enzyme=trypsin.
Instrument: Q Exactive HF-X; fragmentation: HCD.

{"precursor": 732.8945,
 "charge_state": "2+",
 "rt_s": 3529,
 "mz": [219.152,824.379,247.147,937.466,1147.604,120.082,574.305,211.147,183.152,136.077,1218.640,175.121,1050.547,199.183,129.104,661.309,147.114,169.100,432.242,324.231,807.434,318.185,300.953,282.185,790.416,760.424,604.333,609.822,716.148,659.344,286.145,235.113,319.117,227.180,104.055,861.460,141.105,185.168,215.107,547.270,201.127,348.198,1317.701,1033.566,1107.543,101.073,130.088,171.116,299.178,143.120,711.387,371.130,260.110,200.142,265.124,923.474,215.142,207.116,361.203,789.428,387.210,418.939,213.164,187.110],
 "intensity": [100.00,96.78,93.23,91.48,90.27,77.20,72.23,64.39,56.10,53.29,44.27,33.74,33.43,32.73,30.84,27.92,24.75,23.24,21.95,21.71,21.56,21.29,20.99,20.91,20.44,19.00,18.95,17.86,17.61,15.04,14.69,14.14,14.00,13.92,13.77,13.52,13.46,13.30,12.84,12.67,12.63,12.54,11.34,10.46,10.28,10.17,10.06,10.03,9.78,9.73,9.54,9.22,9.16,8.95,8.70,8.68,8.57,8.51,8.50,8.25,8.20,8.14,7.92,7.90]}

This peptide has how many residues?
Its length is 12 residues.

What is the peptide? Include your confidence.
  FVAPLLYNDAWR - 99%

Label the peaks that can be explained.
{"imm F": 120.082, "imm Y": 136.077, "int. AP-CO": 141.105, "int. VA-CO": 143.120, "int. AP": 169.100, "int. VA": 171.116, "y1": 175.121, "int. PL-CO": 183.152, "int. LL-CO": 199.183, "int. PL": 211.147, "a2": 219.152, "int. LL": 227.180, "b2": 247.147, "int. APL": 282.185, "b3": 318.185, "int. PLL": 324.231, "y2": 361.203, "y3": 432.242, "y4": 547.270, "y9^2": 574.305, "y10^2": 609.822, "y5": 661.309, "y6": 824.379, "y7": 937.466, "y8": 1050.547, "y9": 1147.604, "y10": 1218.640, "y11": 1317.701}

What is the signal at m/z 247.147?
The ion b2 accounts for m/z 247.147: the first 2 residues (FV), charge 1+.

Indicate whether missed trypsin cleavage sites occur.
None.